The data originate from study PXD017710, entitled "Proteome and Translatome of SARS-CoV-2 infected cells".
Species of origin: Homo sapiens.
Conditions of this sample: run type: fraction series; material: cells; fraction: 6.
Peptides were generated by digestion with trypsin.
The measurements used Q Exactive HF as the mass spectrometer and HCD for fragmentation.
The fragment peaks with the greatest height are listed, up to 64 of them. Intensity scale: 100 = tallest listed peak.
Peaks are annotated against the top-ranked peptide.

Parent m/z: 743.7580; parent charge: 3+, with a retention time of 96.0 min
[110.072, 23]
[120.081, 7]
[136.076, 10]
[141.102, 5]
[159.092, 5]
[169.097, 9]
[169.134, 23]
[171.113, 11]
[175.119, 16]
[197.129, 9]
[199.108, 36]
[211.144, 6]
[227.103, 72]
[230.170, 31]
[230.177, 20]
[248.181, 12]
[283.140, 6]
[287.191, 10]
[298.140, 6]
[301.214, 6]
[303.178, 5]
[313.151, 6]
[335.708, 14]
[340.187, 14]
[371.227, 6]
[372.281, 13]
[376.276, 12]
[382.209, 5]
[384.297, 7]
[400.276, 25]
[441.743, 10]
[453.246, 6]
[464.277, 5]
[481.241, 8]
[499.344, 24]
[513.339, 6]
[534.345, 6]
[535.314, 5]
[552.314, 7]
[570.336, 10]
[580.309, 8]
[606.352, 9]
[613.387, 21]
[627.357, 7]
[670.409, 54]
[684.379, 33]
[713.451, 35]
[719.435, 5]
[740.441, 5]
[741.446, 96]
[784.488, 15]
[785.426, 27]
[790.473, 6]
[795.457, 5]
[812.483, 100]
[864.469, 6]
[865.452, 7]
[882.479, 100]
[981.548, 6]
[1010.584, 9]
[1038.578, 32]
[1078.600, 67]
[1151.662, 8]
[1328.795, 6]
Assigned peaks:
- 882.479: y10
- 812.483: b7
- 741.446: b6
- 227.103: PE internal
- 1078.600: y12
- 670.409: b5
- 199.108: PT internal
- 713.451: a6
- 684.379: y8
- 1038.578: b9
- 230.170: tag ion
- 785.426: y9
- 400.276: b2
- 499.344: b3
- 169.134: PV-CO internal
- 613.387: b4
- 175.119: y1
- 784.488: a7
- 340.187: PEL internal
- 372.281: a2
- 171.113: AV internal
- 287.191: b1
- 441.743: y10++
- 570.336: y6
- 197.129: PV internal
- 1010.584: a9
- 169.097: AP internal
- 1151.662: b10
- 481.241: PTGGPA internal
- 627.357: y7
- 865.452: y10-NH3
- 283.140: GGPA internal
- 298.140: APE internal
- 981.548: y11
- 864.469: y10-H2O
- 313.151: PTGG internal
- 211.144: LP internal
- 303.178: y3
- 795.457: b7-NH3
- 141.102: AP-CO internal
Peptide candidates:
#1 [+229.1629]-GIVNGAAPELPVPTGGPAVGAR: 99%
Formula: C96[13C]4H166N27[15N]O29
Theoretical neutral mass: 2228.2480 Da
Share of listed intensity explained: 83%
Protein match: V-type proton ATPase subunit B, brain isoform (ATP6V1B2, P21281)
Position in protein: 8-29
Organism: Homo sapiens
Residues the ladder does not order: P8-E9, P17-V19, G20-A21